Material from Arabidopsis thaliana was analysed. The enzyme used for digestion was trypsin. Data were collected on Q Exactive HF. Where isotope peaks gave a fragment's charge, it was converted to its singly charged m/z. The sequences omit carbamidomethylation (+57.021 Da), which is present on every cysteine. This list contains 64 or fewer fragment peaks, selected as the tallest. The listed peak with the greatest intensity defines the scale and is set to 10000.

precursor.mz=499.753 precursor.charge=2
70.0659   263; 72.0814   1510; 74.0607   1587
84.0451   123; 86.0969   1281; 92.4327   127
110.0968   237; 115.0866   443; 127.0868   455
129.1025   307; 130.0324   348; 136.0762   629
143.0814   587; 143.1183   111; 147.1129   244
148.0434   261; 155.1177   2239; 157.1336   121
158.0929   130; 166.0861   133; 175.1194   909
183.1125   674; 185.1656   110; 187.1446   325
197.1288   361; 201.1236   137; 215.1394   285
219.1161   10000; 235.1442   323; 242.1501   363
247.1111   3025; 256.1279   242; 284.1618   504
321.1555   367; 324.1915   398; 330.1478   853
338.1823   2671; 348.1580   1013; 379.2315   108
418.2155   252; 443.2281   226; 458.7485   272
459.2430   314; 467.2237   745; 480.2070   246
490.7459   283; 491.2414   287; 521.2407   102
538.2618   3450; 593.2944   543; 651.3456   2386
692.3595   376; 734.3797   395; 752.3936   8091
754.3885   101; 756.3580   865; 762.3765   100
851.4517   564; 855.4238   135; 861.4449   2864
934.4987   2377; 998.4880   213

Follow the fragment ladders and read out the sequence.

Given a precursor m/z of 499.753 and a charge of 2+, the neutral mass equals 997.491 Da.

y fragments, read from the C-terminus, starting with one water and one proton (19.018):
y1 175.1194: +156.1016 = R
y2 338.1823: +163.0629 = Y
y3 467.2237: +129.0414 = E
y4 538.2618: +71.0381 = A
y5 651.3456: +113.0838 = L/I
y6 752.3936: +101.0480 = T
Taking the last y ion from MH+ leaves 246.11 = a mass that would fit M(+15.99) + V

Stepping through the b ions from the N-terminus, beginning from a proton (1.007):
b2 247.1111: +246.1038 = a mass that would fit M(+15.99) + V
b3 348.1580: +101.0469 = T

Partial sequence: {246.1038}TLAEYR. L stands for leucine or isoleucine, which have the same mass.

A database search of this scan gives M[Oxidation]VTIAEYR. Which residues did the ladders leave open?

M[Oxidation]V weighs 246.104, for the gap of 246.1038.
Peptide mass: 997.490 Da (calculated).

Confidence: 0.99
Fragment ions: a2 = 219.12, y6 = 752.39, y4 = 538.26, b2 = 247.11, y2 = 338.18, y5 = 651.35, imm. T = 74.06, imm. V = 72.08, imm. L/I = 86.10, b3 = 348.16, y1 = 175.12, b3-H2O = 330.15, y3 = 467.22, b2-CH4SO = 183.11, imm. Y = 136.08, b3-CH4SO = 284.16, y6-H2O = 734.38, y2-NH3 = 321.16, internal-TI-H2O = 197.13, internal-TI-CO = 187.14, p-NH3++ = 491.24, internal-TI = 215.14, p-H2O++ = 490.75, b4-H2O = 443.23, internal-VT = 201.12, y1-NH3 = 158.09, imm. E-H2O = 84.05, y4-NH3 = 521.24